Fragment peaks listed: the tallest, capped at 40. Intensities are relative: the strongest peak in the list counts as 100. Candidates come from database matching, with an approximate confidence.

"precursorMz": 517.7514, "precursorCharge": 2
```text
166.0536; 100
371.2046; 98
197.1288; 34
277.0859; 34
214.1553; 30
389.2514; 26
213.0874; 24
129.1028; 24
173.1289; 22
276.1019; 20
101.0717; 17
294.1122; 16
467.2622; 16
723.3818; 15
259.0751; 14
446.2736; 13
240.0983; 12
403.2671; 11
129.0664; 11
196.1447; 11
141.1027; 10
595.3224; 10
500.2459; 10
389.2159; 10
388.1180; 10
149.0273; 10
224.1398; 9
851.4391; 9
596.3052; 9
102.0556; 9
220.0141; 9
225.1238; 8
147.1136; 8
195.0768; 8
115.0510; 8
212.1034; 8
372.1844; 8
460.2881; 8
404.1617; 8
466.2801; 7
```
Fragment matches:
101.0717: a1+
102.0556: immonium E
166.0536: y1+
214.1553: a2+
224.1398: b2-H2O+
225.1238: b2-NH3+
276.1019: y2-H2O+
277.0859: y2-NH3+
294.1122: y2+
371.2046: b5++
404.1617: y3-H2O+
466.2801: b3-H2O+
467.2622: b3-NH3+
500.2459: internal-K(+114.04)EQ
595.3224: b4-H2O+
596.3052: b4-NH3+
723.3818: b5-H2O+
851.4391: b6-H2O+
Call: QLK(+114.04)EQQM(+15.99), probability 65%
Observed mass: 1033.488 Da

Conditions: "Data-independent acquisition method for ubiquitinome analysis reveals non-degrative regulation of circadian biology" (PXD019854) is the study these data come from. The biological source of the sample is Homo sapiens. Recorded for this sample: strain: U2OS; material: cells; treatment: MG132 (proteasome inhibitor); dose: 10 µM; time: 4 h; medium: DMEM with 10% fetal bovine serum; extract: diGly (K-ε-GG) antibody enrichment; fraction: pool P2. Proteins were digested with trypsin. The measurements used Q Exactive as the mass spectrometer and HCD for fragmentation.